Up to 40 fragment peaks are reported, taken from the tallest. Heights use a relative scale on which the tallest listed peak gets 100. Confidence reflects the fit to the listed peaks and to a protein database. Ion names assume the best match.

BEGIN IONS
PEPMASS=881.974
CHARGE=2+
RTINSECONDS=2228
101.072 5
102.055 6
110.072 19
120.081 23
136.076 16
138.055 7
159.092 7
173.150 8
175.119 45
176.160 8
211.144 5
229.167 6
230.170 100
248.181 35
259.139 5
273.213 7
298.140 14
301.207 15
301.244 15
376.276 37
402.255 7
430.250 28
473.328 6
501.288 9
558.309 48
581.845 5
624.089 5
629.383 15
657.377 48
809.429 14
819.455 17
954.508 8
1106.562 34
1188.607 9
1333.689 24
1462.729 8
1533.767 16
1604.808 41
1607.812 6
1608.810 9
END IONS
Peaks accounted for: 175.119 (y1); 809.429 (y6); 1106.562 (y9); 1333.689 (y12); 1462.729 (y13); 301.207 (b1); 430.250 (b2); 501.288 (b3); 558.309 (b4); 657.377 (b5); 954.508 (b8); 1188.607 (b10); 259.139 (y2-17); 273.213 (a1); 402.255 (a2); 629.383 (a5); 298.140 (internal PAE); 102.055 (Imm-E); 120.081 (Imm-F); 159.092 (Imm-W); 230.170 (tag ion)
Call: [+229.1629]-AEAGVPAEFSIWTR - secure
Modified residues: a TMT 6/10/11-plex tag on the N-terminus
Backbone bonds with an ion: 8 of 13
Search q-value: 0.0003
Order not fixed by the main ion series: P6-E8, F9-S10, I11-T13

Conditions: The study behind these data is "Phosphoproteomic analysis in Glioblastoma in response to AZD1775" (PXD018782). The analysed material came from Homo sapiens. The protein sample was treated with trypsin for digestion. Fragmentation method: HCD.